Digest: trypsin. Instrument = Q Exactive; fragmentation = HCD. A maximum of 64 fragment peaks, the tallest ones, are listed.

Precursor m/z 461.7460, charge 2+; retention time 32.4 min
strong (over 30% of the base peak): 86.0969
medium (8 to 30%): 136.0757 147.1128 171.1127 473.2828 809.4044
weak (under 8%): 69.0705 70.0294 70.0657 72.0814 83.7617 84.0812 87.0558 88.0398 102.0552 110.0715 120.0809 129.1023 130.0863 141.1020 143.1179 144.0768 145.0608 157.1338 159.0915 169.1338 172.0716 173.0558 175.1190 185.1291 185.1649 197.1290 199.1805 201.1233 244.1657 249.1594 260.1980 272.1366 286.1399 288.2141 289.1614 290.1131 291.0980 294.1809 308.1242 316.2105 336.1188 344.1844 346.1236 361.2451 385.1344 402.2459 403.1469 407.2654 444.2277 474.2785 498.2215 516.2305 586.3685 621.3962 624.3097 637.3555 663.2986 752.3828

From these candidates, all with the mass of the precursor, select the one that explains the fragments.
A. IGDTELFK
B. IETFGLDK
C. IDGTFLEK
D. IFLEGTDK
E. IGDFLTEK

The peptide is IGDTELFK (A). The counts of b and y ions that match are 9 for A, 3 for B, 4 for C, 2 for D and 6 for E.

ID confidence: confident, 99%
Identified fragments:
mz,ion
147.1128,y1
294.1809,y2
407.2654,y3
637.3555,y5
752.3828,y6
809.4044,y7
171.1127,b2
286.1399,b3
516.2305,b5
129.1023,y1-H2O
130.0863,y1-NH3
498.2215,b5-H2O
143.1179,a2
145.0608,internal-GD-CO
173.0558,internal-GD
344.1844,internal-TEL
346.1236,internal-DTE
403.1469,internal-GDTE
84.0812,imm. K-NH3
86.0969,imm. L/I
88.0398,imm. D
102.0552,imm. E
120.0809,imm. F